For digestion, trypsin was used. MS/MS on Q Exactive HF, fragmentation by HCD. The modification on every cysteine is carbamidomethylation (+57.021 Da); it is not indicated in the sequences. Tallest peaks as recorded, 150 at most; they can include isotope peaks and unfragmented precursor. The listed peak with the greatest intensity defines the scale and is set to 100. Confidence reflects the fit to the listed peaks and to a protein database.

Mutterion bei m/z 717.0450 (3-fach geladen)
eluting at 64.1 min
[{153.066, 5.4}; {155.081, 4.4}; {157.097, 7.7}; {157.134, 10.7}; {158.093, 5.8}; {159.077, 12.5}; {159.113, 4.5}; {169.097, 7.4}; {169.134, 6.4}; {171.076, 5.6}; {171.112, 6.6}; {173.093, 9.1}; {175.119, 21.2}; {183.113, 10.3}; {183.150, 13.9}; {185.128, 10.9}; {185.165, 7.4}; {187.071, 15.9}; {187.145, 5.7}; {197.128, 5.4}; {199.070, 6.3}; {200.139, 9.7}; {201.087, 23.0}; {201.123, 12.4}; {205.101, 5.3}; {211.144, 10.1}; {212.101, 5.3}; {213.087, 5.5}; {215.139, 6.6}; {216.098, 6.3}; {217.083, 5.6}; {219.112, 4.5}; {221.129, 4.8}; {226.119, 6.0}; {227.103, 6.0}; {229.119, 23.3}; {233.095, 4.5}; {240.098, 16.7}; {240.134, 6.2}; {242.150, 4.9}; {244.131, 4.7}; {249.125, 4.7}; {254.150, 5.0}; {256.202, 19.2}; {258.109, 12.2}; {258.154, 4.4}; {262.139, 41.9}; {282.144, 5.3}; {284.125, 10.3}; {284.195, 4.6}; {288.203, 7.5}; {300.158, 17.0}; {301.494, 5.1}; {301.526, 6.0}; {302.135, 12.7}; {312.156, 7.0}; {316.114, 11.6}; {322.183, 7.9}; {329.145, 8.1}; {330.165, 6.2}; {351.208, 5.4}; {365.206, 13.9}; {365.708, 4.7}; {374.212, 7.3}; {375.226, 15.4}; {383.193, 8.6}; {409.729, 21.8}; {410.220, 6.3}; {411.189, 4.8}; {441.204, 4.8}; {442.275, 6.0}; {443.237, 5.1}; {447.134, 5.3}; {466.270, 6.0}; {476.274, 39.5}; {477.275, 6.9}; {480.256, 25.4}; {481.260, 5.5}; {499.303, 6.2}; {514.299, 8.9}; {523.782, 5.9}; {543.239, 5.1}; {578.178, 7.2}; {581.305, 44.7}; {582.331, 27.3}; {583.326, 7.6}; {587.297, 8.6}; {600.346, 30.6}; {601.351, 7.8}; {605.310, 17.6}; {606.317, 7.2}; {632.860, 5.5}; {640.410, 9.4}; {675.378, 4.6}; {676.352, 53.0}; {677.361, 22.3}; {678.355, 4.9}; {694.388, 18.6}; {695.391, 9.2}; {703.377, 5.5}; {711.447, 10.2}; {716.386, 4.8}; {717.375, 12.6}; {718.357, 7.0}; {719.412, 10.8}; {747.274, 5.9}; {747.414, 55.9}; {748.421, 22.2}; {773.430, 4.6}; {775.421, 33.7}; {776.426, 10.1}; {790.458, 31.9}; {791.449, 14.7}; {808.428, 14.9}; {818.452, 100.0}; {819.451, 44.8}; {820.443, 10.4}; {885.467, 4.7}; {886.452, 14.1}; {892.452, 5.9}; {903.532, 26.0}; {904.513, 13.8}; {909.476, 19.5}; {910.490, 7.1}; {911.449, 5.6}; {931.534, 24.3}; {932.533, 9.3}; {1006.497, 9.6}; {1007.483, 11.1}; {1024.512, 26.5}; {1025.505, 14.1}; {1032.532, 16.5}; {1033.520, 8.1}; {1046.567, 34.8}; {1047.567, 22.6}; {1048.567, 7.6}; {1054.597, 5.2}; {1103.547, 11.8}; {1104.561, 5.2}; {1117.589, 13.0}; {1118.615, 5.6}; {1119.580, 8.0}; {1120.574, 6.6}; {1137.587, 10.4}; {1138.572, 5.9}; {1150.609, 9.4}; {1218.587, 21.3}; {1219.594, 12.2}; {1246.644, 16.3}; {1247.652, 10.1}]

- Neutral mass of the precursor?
  The value is 2148.113 Da, the product of (m/z − 1.00728) and 3.

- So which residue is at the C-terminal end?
  It is lysine (K).

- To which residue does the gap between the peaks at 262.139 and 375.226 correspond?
  Delta = 113.087; match: leucine or isoleucine (L/I) (residue mass 113.084).

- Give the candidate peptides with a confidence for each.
  RTLAGTFAIDAEQVAETIDK
Match probability: 99%

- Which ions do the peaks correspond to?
  y2 = 262.139 | y3 = 375.226 | y4 = 476.274 | y5 = 605.310 | y6 = 676.352 | y7 = 775.421 | y9 = 1032.532 | y10 = 1103.547 | y11 = 1218.587 | b2 = 258.154 | b4 = 442.275 | b5 = 499.303 | b6 = 600.346 | b7 = 747.414 | b7^2 = 374.212 | b8 = 818.452 | b8^2 = 409.729 | b9 = 931.534 | b9^2 = 466.270 | b10 = 1046.567 | b10^2 = 523.782 | b11 = 1117.589 | b12 = 1246.644 | y2-H2O = 244.131 | y5-H2O = 587.297 | y6-NH3^2 = 330.165 | y8-H2O = 885.467 | y8-NH3 = 886.452 | y8-H2O^2 = 443.237 | b6-H2O = 582.331 | b6-NH3 = 583.326 | b7-H2O^2 = 365.206 | a8 = 790.458 | LA-CO internal = 157.134 | GT internal = 159.077 | VA internal = 171.112 | AE-CO internal = 173.093 | LA internal = 185.128 | DA internal = 187.071 | TL-CO internal = 187.145 | TL-H2O internal = 197.128 | AE internal = 201.087 | ID-CO internal = 201.123 | TL internal = 215.139 | FA internal = 219.112 | TF-CO internal = 221.129 | ID internal = 229.119 | EQ-H2O internal = 240.098 | LAG internal = 242.150 | TF internal = 249.125 | EQ internal = 258.109 | AET-H2O internal = 284.125 | AID internal = 300.158 | AET internal = 302.135 | DAE internal = 316.114 | AEQ internal = 329.145 | b7-H2O^2 isotope = 365.708 | y4 isotope = 477.275 | b6 isotope = 601.351 | y5 isotope = 606.317 | y6 isotope = 677.361 | b7 isotope = 748.421 | y7 isotope = 776.426 | b8 isotope = 819.451 | b9 isotope = 932.533 | b10 isotope = 1047.567 | b10 2nd isotope = 1048.567 | y11 isotope = 1219.594 | b12 isotope = 1247.652